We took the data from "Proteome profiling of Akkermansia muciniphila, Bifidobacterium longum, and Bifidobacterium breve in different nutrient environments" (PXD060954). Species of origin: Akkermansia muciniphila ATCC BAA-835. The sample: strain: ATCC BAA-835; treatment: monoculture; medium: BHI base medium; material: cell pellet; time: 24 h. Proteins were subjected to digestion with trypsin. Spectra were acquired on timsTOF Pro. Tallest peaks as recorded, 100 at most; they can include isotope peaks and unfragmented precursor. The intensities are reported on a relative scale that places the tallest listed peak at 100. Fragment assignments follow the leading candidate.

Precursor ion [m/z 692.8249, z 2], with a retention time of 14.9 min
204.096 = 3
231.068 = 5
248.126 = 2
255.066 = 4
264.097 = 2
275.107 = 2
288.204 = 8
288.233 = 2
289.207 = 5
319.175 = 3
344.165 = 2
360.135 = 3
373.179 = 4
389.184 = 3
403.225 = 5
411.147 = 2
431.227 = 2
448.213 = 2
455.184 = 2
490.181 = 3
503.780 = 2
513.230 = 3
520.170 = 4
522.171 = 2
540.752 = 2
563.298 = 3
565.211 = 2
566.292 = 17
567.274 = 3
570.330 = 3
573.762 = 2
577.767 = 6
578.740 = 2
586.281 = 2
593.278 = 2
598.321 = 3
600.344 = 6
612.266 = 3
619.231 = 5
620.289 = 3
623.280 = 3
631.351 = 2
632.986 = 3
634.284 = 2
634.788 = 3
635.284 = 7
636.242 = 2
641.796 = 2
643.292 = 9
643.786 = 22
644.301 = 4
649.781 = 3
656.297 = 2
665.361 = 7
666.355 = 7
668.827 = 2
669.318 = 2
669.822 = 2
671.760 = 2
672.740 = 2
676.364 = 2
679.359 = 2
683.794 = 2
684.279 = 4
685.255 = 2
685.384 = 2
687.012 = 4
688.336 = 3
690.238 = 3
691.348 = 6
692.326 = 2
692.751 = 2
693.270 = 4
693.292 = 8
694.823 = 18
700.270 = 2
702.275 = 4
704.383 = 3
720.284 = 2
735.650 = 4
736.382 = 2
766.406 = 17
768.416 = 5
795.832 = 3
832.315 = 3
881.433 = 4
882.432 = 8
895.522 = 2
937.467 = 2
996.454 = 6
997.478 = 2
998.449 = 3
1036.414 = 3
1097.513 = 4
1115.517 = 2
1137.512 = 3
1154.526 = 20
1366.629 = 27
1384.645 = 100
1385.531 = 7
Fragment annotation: 288.204: y2 | 389.184: b4 | 403.225: y3 | 540.752: y9-17^2+ | 566.292: y4 | 577.767: y10^2+ | 619.231: b6 | 634.284: y11-18^2+ | 643.292: y11^2+ | 665.361: y5 | 702.275: b7-18 | 720.284: b7 | 766.406: y6 | 881.433: y7 | 996.454: y8 | 1097.513: y9 | 1137.512: y10-17 | 1154.526: y10 | 1384.645: parent
Best hit: VMGTDDTVYDIR
Match probability: 0.99
Runners-up: -
PTMs: none
Precursor error: +0.9 ppm
Cleavages seen: 10 of 11
Organism: Akkermansia muciniphila
Order taken from the database: I11-R12